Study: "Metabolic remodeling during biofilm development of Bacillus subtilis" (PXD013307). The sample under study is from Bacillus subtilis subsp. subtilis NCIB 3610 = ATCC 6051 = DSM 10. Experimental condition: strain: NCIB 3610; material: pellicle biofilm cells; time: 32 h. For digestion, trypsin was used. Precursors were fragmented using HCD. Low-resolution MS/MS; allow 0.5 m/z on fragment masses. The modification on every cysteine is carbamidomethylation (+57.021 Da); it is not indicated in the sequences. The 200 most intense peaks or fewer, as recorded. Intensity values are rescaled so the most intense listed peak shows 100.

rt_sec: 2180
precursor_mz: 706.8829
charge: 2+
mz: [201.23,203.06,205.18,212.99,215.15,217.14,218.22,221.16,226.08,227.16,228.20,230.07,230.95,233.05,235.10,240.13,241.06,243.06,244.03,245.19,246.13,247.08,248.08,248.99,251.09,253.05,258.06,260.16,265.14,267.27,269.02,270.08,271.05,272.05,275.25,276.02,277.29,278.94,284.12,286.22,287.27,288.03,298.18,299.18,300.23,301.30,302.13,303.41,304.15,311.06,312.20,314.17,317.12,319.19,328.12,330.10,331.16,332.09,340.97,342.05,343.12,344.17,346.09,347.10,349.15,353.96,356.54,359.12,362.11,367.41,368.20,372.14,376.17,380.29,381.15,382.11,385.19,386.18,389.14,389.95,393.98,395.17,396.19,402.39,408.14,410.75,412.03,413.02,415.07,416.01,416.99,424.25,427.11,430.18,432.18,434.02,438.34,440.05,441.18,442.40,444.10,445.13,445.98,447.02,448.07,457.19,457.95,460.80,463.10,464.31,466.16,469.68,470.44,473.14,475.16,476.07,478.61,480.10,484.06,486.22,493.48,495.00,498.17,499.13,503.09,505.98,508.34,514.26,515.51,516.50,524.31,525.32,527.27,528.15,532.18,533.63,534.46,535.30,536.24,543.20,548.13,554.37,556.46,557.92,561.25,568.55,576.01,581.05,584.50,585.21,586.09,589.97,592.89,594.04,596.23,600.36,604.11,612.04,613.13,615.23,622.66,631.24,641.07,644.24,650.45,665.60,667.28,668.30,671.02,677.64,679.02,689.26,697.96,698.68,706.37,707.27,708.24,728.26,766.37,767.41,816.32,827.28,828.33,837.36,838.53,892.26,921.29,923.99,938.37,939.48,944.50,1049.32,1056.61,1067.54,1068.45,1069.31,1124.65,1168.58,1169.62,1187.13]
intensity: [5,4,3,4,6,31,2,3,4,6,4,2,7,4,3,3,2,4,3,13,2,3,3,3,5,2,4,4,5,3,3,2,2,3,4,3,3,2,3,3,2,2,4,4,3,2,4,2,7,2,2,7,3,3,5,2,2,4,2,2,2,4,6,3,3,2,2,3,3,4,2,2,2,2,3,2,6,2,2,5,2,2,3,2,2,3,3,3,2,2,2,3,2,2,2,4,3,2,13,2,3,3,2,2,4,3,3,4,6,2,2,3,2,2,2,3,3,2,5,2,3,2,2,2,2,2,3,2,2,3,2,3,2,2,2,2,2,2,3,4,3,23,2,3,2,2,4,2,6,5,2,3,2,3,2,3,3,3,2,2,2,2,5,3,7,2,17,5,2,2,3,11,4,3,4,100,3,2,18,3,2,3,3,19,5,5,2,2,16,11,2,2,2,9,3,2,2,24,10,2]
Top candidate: LMTETAVLLHER (99%)
PTMs: none; Share of listed intensity explained: 30%; Bonds covered: 9 of 11; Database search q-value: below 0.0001; Order taken from the database: L1-M2, E11-R12
Fragment annotation:
217.14	a2
227.16	b2-H2O
245.19	b2
304.15	y2
328.12	b3-H2O
346.09	b3
441.18	y3
457.19	b4-H2O
475.16	b4
536.24	y4-H2O
554.37	y4
667.28	y5
668.30	y5 iso1
697.96	precursor-H2O 2+
766.37	y6
767.41	y6 iso1
837.36	y7
838.53	y7 iso1
938.37	y8
939.48	y8 iso1
1067.54	y9
1068.45	y9 iso1
1168.58	y10
1169.62	y10 iso1